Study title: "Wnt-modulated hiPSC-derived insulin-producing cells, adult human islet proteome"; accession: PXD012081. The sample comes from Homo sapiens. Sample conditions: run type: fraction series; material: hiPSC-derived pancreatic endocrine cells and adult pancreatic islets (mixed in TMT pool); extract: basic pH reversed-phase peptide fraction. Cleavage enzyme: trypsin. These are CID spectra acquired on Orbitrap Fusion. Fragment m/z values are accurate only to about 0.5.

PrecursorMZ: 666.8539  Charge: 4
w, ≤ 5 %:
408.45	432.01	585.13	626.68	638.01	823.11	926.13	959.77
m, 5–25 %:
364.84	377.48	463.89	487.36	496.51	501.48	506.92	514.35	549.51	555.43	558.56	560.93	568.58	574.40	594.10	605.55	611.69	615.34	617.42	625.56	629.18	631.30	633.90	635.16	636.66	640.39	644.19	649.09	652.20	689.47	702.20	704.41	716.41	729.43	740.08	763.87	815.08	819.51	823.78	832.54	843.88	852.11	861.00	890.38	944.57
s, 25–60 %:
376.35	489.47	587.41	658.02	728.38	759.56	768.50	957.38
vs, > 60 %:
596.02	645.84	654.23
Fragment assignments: y1 +K[TMT6plex] (376.35); y5++ (560.93); y6++ +E (625.56); y7++ +G (654.23); y8++ +A (689.47); y9++ +T (740.08); y10++ +G (768.50); y11++ +Q (832.54); y12++ +G (861.00); b2 +[TMT6plex]-QE (487.36); b4 +AG (615.34); b5 +I (728.38); b7 +SE (944.57); b10++ +GQG (594.10); b11++ +T (644.19); b17-H2O++ (957.38); y1 isotope (377.48); b5 isotope (729.43)
Likeliest peptide: [TMT6plex]-QEAGISEGQGTAGEEEEK[TMT6plex]K[TMT6plex] (99%)
Mods: a TMT 6/10/11-plex tag on the N-terminus, a TMT 6/10/11-plex tag on K18 and a TMT 6/10/11-plex tag on K19
Chemical formula: C103[13C]12H189N26[15N]3O42
Calculated mass: 2663.3859 Da
Precursor error: +0.2 ppm
Protein match: Density-regulated protein (DENR, O43583)
Taxon: Homo sapiens
Precursor neutral mass: 2663.386 Da